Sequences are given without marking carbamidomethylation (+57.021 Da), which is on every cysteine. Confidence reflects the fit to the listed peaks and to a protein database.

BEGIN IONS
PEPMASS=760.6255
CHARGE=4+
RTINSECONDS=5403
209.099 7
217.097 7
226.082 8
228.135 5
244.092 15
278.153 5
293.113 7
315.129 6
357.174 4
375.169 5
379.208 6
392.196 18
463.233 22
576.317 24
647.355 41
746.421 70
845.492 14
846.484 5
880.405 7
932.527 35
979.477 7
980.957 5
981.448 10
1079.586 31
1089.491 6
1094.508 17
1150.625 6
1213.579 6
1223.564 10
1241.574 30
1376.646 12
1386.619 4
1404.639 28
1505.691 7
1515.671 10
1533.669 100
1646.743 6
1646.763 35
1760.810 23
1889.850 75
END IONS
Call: HAGIKEEDVDFYEINEAFSVVALANMK (prob. 99%)
Calculated monoisotopic mass: 3038.4695 Da
Error: +1.1 ppm
Share of listed intensity explained: 96%
Cleavages seen: 20 of 26
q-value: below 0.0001
Source protein: acetyl-CoA C-acetyltransferase (SMACR_05789, A0A8S8ZIR3)
Location: 308-334
Taxon: Sordaria macrospora
Observed mass: 3038.473 Da
Residues the ladder does not order: H1-A2, G3-I4, K5-D8, M26-K27
Fragment assignments: 278.153 [y2], 392.196 [y3], 463.233 [y4], 576.317 [y5], 647.355 [y6], 746.421 [y7], 845.492 [y8], 932.527 [y9], 1079.586 [y10], 1150.625 [y11], 209.099 [b2], 379.208 [b4], 880.405 [b8], 979.477 [b9], 1094.508 [b10], 1241.574 [b11], 1404.639 [b12], 1533.669 [b13], 1646.763 [b14], 1760.810 [b15], 1889.850 [b16], 980.957 [b17++], 375.169 [y3-NH3], 1223.564 [b11-H2O], 1386.619 [b12-H2O], 1515.671 [b13-H2O], 1089.491 [b19-NH3++], 1213.579 [a11], 1376.646 [a12], 1505.691 [a13], 226.082 [internal-NE-H2O], 228.135 [internal-IN], 244.092 [internal-NE], 293.113 [internal-YE], 315.129 [internal-NEA], 357.174 [internal-EIN]

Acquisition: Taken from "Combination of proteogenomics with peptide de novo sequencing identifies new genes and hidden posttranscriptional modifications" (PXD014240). The sample material stems from Sordaria macrospora. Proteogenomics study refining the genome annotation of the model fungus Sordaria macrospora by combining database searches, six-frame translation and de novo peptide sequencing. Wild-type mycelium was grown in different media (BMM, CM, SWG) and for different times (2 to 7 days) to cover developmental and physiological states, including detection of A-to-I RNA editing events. Sample details: strain: R19027 (wild type); genotype: wild type; genome: PRJNA391581; material: mycelium; time: 7 days; medium: BMM liquid medium; method: trypsin digestion, pH 8. The digestion used trypsin.